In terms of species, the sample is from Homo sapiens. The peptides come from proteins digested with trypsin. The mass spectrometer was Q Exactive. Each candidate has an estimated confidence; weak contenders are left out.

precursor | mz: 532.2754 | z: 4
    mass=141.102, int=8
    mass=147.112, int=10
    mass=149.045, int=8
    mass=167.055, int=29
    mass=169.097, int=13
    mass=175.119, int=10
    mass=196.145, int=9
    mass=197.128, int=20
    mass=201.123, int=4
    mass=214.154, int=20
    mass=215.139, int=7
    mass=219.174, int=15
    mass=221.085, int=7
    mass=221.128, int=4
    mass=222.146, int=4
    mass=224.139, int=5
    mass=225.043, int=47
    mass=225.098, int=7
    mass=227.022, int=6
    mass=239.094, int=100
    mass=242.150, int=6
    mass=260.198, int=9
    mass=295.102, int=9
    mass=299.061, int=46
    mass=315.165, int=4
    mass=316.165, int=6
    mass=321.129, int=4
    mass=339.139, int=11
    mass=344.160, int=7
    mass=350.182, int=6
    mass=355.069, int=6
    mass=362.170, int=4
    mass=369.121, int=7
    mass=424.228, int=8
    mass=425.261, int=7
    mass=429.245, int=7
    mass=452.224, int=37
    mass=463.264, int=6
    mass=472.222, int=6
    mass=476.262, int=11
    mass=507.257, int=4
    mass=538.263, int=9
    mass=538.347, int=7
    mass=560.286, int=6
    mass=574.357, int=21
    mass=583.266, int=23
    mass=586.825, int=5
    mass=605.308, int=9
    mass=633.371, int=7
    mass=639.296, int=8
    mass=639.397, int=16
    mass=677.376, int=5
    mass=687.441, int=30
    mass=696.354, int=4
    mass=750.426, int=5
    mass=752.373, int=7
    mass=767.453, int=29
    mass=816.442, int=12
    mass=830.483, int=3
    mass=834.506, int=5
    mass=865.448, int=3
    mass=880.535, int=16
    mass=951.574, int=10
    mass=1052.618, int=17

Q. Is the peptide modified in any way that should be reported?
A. No, nothing to report.

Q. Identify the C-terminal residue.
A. It is lysine (K).

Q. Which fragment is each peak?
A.
147.112,y1
260.198,y2
816.442,y7
586.825,y10++
225.098,b2
339.139,b3
452.224,b4
583.266,b5
696.354,b6
321.129,b3-H2O
424.228,a4

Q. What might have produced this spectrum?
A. HSNLMLEELDKAQEDILK
ID confidence: firm